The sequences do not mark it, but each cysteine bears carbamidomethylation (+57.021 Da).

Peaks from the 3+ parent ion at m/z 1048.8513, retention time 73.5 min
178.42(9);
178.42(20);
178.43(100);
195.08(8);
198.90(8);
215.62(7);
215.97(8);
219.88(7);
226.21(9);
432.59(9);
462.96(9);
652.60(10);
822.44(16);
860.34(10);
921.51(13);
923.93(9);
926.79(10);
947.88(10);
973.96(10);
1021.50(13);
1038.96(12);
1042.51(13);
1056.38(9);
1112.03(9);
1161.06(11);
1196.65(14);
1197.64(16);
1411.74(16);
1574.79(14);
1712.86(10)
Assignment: ERAQKVVTFCDYAYNTFQVTTGGM(+15.99)VLK picked at isotope +2 [tentative, 60%]; other [tentative, 40%]
Assigned peaks: 822.44 = y8, 921.51 = y9, 973.96 = b16^2, 1042.51 = p-NH3^3, 1161.06 = b19^2, 1196.65 = y11, 1197.64 = y11 M+1, 1411.74 = y13, 1574.79 = y14

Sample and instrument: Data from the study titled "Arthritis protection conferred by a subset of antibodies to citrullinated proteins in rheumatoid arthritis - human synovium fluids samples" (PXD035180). The sample under study is from Homo sapiens. The sample: material: synovial fluid, immunoprecipitated; clinical group: rheumatoid arthritis. Protein digestion was performed with trypsin. Fragment spectra were generated by HCD and measured on Orbitrap Fusion Lumos.